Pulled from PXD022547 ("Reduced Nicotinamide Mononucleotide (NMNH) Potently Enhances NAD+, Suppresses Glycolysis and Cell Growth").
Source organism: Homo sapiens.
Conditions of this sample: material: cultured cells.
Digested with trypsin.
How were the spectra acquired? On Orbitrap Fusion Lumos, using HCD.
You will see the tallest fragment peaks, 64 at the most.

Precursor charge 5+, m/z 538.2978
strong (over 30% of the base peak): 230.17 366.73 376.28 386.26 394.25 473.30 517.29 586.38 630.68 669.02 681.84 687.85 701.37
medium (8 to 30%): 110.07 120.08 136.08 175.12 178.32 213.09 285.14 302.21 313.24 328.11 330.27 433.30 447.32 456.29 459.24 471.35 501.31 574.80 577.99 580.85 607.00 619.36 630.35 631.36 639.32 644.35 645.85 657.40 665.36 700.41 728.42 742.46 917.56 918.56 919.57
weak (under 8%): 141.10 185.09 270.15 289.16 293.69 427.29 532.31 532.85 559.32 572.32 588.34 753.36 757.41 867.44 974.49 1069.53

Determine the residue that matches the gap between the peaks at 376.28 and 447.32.
That is a gap of 71.04, so it matches alanine (A) (residue mass 71.04).

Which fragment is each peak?
ion	m/z
intact tag	230.17
y9(2+)	687.85
y4(2+)	366.73
b3	586.38
y12(3+)	630.68
y14(3+)	701.37
y13(3+)	669.02
y6(2+)	517.29
y1	376.28
int(K(tmt)D)	473.30
y11(3+)	607.00
int(DP)	213.09
b2	471.35
y7(2+)	574.80
int(DPD)	328.11
int(DASK(tmt))	631.36
y2	447.32
y3(2+)	302.21
y10(3+)	577.99
y8(2+)	639.32
b8(2+)	657.40
int(DP-CO)	185.09
b3(2+)	293.69

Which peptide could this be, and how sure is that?
IK(tmt)DPDASK(tmt)PEDWDERAK(tmt), 99%

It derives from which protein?
Calreticulin (CALR, P27797), residues 208 to 224.

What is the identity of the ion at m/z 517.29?
You are looking at y6(2+) at m/z 517.29, which corresponds to the last 6 residues (WDERAK), charge 2+.

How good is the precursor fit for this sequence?
Using the theoretical m/z of 538.2980, one obtains an error of -0.3 ppm.